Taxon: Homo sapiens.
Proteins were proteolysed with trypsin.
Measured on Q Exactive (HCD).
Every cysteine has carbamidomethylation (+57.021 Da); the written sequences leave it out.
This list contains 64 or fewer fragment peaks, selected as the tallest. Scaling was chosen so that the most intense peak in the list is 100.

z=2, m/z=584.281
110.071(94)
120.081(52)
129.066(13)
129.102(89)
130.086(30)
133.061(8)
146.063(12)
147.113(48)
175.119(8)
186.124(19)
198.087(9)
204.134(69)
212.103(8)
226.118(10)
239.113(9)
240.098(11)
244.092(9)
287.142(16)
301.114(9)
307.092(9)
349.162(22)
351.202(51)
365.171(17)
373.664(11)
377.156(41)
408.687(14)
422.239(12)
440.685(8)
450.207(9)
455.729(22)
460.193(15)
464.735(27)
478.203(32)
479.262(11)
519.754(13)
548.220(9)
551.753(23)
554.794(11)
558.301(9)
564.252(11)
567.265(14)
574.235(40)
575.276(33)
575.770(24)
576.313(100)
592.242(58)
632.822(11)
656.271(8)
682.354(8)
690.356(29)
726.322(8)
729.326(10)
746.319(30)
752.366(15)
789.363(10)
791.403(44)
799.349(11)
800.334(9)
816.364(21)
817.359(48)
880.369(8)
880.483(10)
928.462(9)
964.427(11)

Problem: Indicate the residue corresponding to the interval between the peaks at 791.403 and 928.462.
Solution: The match is histidine (H): gap 137.059, residue mass 137.059.

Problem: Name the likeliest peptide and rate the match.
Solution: (pyro)-QQHTNPGAFGK
Estimated confidence: secure, 99%

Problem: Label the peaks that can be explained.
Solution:
y1 147.113
y2 204.134
y3 351.202
y4 422.239
y5 479.262
y6 576.313
y7 690.356
y8 791.403
y9 928.462
y9(2+) 464.735
b2 240.098
b3 377.156
b4 478.203
b5 592.242
b7 746.319
b7(2+) 373.664
b8 817.359
b9 964.427
y1-H2O 129.102
y1-NH3 130.086
y2-H2O 186.124
y9-H2O(2+) 455.729
y10-H2O(2+) 519.754
b4-H2O 460.193
b5-H2O 574.235
b8-H2O 799.349
b8-NH3 800.334
a2 212.103
a3 349.162
a4 450.207
a5 564.252
a8 789.363
precursor-H2O(2+) 575.276
precursor-NH3(2+) 575.770
GA internal 129.066
PGA internal 226.118
HT internal 239.113
Imm-H 110.071
Imm-F 120.081

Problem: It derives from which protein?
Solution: Nucleoside diphosphate-linked moiety X motif 6 (NUDT6, P53370), residues 210 to 220.